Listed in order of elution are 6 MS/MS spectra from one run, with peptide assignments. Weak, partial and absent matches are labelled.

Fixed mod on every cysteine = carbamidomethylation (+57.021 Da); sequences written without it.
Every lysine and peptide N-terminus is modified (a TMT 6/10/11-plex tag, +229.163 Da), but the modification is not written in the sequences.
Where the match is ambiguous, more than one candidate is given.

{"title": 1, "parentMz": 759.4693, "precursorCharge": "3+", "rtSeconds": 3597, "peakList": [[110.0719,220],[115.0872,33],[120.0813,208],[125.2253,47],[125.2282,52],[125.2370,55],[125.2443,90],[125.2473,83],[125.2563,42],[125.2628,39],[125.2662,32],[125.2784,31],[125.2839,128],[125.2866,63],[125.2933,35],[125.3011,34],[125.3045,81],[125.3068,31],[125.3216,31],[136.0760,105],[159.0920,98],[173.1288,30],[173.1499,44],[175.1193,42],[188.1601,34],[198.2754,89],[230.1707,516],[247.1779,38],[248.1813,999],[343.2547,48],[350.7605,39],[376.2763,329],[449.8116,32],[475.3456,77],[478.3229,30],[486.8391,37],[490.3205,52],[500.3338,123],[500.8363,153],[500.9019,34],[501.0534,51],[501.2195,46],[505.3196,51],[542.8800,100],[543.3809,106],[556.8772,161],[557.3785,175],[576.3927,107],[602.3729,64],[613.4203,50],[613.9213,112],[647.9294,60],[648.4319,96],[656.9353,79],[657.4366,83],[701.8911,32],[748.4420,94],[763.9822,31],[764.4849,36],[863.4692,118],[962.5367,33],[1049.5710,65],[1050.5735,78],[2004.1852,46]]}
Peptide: IKPTTIISVDGDTVK isolated at M+2, probability 99%
PTMs: only the fixed ones
Chemical formula: C94[13C]12H183N20[15N]3O30
Calculated monoisotopic mass: 2273.3815 Da
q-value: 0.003
Protein match: Fatty acid binding protein 3, muscle and heart (FABP3, A0A8C5F6V2)
Ions assigned: 230.1707 = whole tag | 343.2547 = b1 | 350.7605 = b2++ | 376.2763 = y1 | 449.8116 = b4++ | 475.3456 = y2 | 500.3338 = b5++ | 500.8363 = b5++ isotope | 556.8772 = b6++ | 557.3785 = b6++ isotope | 576.3927 = y3 | 613.4203 = b7++ | 613.9213 = b7++ isotope | 647.9294 = b8-H2O++ | 648.4319 = b8-H2O++ isotope | 656.9353 = b8++ | 657.4366 = b8++ isotope | 748.4420 = y5 | 763.9822 = b10++ | 764.4849 = b10++ isotope | 863.4692 = y6 | 962.5367 = y7 | 1049.5710 = y8 | 1050.5735 = y8 isotope

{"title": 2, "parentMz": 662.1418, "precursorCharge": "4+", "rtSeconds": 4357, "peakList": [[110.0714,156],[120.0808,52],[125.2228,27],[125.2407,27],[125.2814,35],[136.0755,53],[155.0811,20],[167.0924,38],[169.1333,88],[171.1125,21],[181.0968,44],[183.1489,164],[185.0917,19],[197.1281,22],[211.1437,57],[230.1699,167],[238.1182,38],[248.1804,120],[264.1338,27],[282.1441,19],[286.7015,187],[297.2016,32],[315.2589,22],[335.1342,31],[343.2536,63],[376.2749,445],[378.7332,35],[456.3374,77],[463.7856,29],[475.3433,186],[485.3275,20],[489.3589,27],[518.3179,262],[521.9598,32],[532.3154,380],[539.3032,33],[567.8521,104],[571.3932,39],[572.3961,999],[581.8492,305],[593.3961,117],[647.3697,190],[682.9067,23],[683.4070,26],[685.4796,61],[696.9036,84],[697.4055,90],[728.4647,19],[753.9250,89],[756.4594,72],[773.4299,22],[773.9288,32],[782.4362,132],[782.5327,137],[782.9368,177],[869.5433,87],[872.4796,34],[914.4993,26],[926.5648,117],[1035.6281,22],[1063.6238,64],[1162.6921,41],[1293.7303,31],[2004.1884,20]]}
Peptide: LLHYLGHVMVNGPTTPLPVK isolated at M+1, probability 99%
PTMs: only the fixed ones
Chemical formula: C118[13C]8H204N28[15N]2O29S
Calculated monoisotopic mass: 2643.5340 Da
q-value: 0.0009
Protein match: Pyruvate carboxylase (pc, A0A8C5FNX4)
Ions assigned: 110.0714 = imm H | 136.0755 = imm Y | 155.0811 = int. GP | 169.1333 = int. PV-CO | 171.1125 = int. LG | 183.1489 = int. PL-CO | 197.1281 = int. PV | 211.1437 = int. PL | 230.1699 = whole tag | 286.7015 = y3++ | 297.2016 = b3++ | 315.2589 = a1 | 343.2536 = b1 | 376.2749 = y1 | 378.7332 = b4++ | 456.3374 = b2 | 463.7856 = b6++ | 475.3433 = y2 | 521.9598 = b12+++ | 532.3154 = b7++ | 572.3961 = y3 | 581.8492 = b8++ | 593.3961 = b3 | 647.3697 = b9++ | 685.4796 = y4 | 696.9036 = b10++ | 697.4055 = b10++ isotope | 728.4647 = a4 | 753.9250 = b11++ | 756.4594 = b4 | 773.4299 = b12-H2O++ | 773.9288 = b12-NH3++ | 782.4362 = b12++ | 782.5327 = y5 | 782.9368 = b12++ isotope | 869.5433 = b5 | 872.4796 = b14-H2O++ | 926.5648 = b6 | 1035.6281 = a7 | 1063.6238 = b7 | 1162.6921 = b8 | 1293.7303 = b9

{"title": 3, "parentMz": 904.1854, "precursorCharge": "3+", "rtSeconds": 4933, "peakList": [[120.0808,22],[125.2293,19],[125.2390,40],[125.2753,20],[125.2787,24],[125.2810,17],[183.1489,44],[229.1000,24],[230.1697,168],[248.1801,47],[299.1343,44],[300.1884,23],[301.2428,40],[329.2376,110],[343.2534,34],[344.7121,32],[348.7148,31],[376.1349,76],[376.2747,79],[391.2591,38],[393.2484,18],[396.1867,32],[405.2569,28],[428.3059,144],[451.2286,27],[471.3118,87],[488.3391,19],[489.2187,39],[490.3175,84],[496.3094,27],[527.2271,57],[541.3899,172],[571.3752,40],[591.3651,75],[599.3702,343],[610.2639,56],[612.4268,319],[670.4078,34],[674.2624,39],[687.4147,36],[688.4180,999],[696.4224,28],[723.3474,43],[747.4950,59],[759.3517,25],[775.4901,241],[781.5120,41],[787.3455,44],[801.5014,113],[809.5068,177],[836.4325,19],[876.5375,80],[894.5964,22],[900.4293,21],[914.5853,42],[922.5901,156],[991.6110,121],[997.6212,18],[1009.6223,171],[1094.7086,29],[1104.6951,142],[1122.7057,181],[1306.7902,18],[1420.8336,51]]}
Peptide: LQQPIISLPSGGPMM(+15.99)LIPTNK isolated at M+1, probability 55%; LQQPIISLPSGGPM(+15.99)MLIPTNK isolated at M+1, probability 45%
Protein match: Deleted in malignant brain tumors 1 protein-like (A0A8C4ZAT6)
Ions assigned (top candidate): 229.1000 = int. PM | 230.1697 = whole tag | 299.1343 = int. PSGG | 343.2534 = b1 | 344.7121 = y4++ | 376.1349 = int. PMM(+15.99) | 376.2747 = y1 | 396.1867 = int. PSGGP | 471.3118 = b2 | 489.2187 = int. PMM(+15.99)L | 490.3175 = y2 | 527.2271 = int. PSGGPM | 571.3752 = a3 | 591.3651 = y3 | 599.3702 = b3 | 670.4078 = y4-H2O | 688.4180 = y4 | 696.4224 = b4 | 781.5120 = a5 | 801.5014 = y5 | 809.5068 = b5 | 894.5964 = a6 | 914.5853 = y6 | 922.5901 = b6 | 991.6110 = b7-H2O | 997.6212 = y7-CH4SO | 1009.6223 = b7 | 1094.7086 = a8 | 1104.6951 = b8-H2O | 1122.7057 = b8 | 1306.7902 = b10 | 1420.8336 = b12

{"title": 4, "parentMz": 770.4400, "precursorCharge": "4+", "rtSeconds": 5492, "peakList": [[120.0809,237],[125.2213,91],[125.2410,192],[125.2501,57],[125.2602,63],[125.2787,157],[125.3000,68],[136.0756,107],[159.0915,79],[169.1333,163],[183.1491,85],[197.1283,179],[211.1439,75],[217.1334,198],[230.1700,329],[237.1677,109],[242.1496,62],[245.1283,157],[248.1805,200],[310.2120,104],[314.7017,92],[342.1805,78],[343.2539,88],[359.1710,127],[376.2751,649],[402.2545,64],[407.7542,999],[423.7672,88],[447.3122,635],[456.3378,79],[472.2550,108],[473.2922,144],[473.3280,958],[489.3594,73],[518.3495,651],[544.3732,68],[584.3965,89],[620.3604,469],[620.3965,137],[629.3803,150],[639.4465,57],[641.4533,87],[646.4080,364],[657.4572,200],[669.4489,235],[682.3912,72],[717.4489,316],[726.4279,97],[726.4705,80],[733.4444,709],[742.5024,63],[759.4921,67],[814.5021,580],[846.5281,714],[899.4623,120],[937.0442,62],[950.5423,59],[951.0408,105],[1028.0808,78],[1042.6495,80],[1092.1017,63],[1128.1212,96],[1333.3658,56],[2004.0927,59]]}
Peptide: TAAFLLPVLSQIFM(+15.99)EGPGEALQAAK isolated at M+2, probability 65%; TAAFLLPVLSQIFMEGP(+15.99)GEALQAAK isolated at M+2, probability 25%
Ions assigned (top candidate): 120.0809 = imm F | 230.1700 = whole tag | 310.2120 = int. LPV | 376.2751 = y1 | 402.2545 = b2 | 447.3122 = y2 | 473.2922 = b3 | 518.3495 = y3 | 620.3604 = b4 | 629.3803 = y4-NH3 | 646.4080 = y4 | 733.4444 = b5 | 759.4921 = y5 | 846.5281 = b6 | 1042.6495 = b8

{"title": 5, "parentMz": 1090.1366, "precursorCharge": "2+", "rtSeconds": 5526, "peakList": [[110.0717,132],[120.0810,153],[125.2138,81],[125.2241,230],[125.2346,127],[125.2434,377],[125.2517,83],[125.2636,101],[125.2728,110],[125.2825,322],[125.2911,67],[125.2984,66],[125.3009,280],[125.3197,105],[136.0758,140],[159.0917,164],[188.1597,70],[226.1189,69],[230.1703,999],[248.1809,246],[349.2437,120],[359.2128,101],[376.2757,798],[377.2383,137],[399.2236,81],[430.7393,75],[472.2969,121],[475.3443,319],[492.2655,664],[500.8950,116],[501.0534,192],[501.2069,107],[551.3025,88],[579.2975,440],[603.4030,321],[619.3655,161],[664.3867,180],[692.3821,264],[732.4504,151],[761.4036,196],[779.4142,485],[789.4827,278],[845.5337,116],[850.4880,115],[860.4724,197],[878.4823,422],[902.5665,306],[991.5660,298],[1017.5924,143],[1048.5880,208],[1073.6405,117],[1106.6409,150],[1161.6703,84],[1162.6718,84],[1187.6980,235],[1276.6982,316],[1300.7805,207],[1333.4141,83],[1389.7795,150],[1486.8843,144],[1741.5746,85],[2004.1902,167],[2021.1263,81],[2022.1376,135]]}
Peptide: FDSISVLGLDLWQVK isolated at M+1, probability 99%
PTMs: only the fixed ones
Chemical formula: C97[13C]8H166N20[15N]2O27
Calculated monoisotopic mass: 2177.2502 Da
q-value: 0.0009
Protein match: Calreticulin (A0A8C5F686)
Ions assigned: 120.0810 = imm F | 159.0917 = imm W | 230.1703 = whole tag | 349.2437 = a1 | 376.2757 = y1 | 377.2383 = b1 | 399.2236 = int. LGLD | 475.3443 = y2 | 492.2655 = b2 | 551.3025 = a3 | 579.2975 = b3 | 603.4030 = y3 | 664.3867 = a4 | 692.3821 = b4 | 761.4036 = b5-H2O | 779.4142 = b5 | 789.4827 = y4 | 850.4880 = a6 | 860.4724 = b6-H2O | 878.4823 = b6 | 902.5665 = y5 | 991.5660 = b7 | 1017.5924 = y6 | 1048.5880 = b8 | 1161.6703 = b9 | 1162.6718 = b9 isotope | 1187.6980 = y8 | 1276.6982 = b10 | 1300.7805 = y9 | 1389.7795 = b11 | 1486.8843 = y11

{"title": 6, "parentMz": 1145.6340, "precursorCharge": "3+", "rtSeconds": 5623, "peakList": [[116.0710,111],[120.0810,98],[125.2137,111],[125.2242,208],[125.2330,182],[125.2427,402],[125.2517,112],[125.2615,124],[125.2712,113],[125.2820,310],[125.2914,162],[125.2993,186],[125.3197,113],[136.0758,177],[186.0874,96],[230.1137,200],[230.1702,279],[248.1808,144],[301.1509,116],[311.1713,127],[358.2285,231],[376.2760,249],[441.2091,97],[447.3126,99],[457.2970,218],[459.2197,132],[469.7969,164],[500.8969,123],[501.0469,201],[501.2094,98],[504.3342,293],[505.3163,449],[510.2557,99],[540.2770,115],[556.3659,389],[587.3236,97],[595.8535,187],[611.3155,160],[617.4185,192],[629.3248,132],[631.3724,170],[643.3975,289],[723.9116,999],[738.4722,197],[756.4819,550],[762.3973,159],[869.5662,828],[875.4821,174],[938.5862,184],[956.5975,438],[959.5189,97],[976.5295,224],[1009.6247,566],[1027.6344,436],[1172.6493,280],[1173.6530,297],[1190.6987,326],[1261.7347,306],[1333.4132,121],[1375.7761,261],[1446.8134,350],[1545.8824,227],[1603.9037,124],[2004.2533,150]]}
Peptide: EQAGFITPVPGGVGPMTVAMLM(+15.99)ANTVLGAK isolated at M+3, probability 50%; EQAGFITPVPGGVGPMTVAM(+15.99)LMANTVLGAK isolated at M+3, probability 20%; EQAGFITPVPGGVGPM(+15.99)TVAMLMANTVLGAK isolated at M+3, probability 15%; anything else, probability 15%
Protein match: C-1-tetrahydrofolate synthase, cytoplasmic (mthfd1b, A0A8C5A140)
Ions assigned (top candidate): 120.0810 = imm F | 230.1702 = whole tag | 311.1713 = int. VPGG | 376.2760 = y1 | 447.3126 = y2 | 504.3342 = y3 | 617.4185 = y4 | 762.3973 = b5 | 875.4821 = b6 | 976.5295 = b7 | 1172.6493 = b9 | 1173.6530 = b9 isotope | 1545.8824 = y13-H2O

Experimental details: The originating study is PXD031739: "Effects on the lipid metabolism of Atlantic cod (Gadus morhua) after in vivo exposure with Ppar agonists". Sample: Gadus morhua. Juvenile male Atlantic cod were injected with the Ppar agonists WY-14,643 or GW501516 at low and high dose, or with solvent control. Liver proteomics with TMT 10-plex labelling was used to study effects on lipid metabolism. Sample details: material: liver. Enzyme: trypsin. Instrument and fragmentation method: Q Exactive, HCD.